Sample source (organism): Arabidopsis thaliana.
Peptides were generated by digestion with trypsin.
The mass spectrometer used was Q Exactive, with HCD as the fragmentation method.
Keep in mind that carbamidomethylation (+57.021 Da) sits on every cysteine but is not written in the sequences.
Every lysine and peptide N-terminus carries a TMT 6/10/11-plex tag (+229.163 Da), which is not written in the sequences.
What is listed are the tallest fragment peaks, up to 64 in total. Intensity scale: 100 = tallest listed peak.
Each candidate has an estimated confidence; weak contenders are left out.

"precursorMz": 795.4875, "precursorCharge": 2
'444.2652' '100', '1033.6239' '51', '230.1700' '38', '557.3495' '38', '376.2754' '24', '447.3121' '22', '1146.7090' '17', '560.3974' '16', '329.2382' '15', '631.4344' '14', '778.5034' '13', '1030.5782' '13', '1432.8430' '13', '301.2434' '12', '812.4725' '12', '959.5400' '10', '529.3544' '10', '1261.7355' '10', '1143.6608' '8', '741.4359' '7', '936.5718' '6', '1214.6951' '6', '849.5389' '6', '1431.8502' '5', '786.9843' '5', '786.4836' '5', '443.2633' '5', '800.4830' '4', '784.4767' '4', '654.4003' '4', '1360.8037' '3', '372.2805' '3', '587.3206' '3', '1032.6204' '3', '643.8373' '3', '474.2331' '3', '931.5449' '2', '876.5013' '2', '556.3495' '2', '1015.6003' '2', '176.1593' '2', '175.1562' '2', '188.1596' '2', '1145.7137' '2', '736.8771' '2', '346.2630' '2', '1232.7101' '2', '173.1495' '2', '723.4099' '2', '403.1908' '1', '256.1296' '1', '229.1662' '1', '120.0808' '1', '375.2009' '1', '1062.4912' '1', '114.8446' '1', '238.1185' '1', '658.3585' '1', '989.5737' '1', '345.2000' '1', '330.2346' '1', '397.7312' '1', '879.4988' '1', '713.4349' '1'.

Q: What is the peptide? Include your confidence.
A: VDLPSAFALAK, 99%

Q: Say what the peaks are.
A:
imm. F: 120.0808
whole tag: 230.1700
int. PSA-18: 238.1185
int. PSA: 256.1296
a1: 301.2434
b1: 329.2382
y1: 376.2754
b2: 444.2652
y2: 447.3121
int. PSAFA: 474.2331
a3: 529.3544
b3: 557.3495
y3: 560.3974
int. PSAFAL: 587.3206
y4: 631.4344
b4: 654.4003
a5: 713.4349
b5: 741.4359
y5: 778.5034
a6: 784.4767
precursor-18^2: 786.4836
precursor-18^2+i: 786.9843
b6: 812.4725
y6: 849.5389
a7: 931.5449
y7: 936.5718
b7: 959.5400
b8: 1030.5782
y8: 1033.6239
b9: 1143.6608
y9: 1146.7090
b10: 1214.6951
y10: 1261.7355